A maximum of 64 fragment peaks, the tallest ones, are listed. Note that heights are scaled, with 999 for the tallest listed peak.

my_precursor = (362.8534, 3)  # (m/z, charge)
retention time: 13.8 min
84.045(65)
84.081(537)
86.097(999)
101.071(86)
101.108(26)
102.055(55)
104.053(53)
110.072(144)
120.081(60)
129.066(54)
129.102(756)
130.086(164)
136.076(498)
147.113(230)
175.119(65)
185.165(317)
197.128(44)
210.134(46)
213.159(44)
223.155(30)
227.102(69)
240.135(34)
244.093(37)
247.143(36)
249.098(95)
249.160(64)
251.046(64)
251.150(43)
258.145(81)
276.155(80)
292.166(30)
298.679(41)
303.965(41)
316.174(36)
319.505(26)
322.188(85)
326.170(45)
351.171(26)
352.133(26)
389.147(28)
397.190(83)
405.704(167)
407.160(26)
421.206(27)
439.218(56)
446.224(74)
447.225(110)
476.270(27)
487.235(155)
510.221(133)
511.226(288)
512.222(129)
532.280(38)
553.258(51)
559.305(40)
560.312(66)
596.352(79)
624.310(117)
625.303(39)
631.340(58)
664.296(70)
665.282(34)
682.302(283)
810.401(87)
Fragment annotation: 147.113 is y1 | 276.155 is y2 | 439.218 is y3 | 553.258 is y4 | 682.302 is y5 | 810.401 is y6 | 405.704 is y6 2+ | 487.235 is y7 2+ | 129.102 is y1-H2O | 130.086 is y1-NH3 | 258.145 is y2-H2O | 421.206 is y3-H2O | 664.296 is y5-H2O | 665.282 is y5-NH3 | 249.160 is a2 | 244.093 is internal-EN | 292.166 is internal-YK | 84.045 is imm(E-H2O) | 84.081 is imm(K-NH3) | 86.097 is imm(L/I) | 101.108 is imm(K) | 102.055 is imm(E) | 136.076 is imm(Y)
Possible sequences:
1) LYKENYEK: 0.99
Mass error: -0.9 ppm | Backbone bonds with an ion: 7 of 7 | Source protein: Nebulin (Neb, A0A571BF58) | Position in protein: 381-388 | Measured neutral mass: 1085.538 Da

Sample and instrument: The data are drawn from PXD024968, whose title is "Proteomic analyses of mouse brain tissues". organism=Mus musculus. Digestion: trypsin. Instrument: Q Exactive HF (fragmentation by HCD).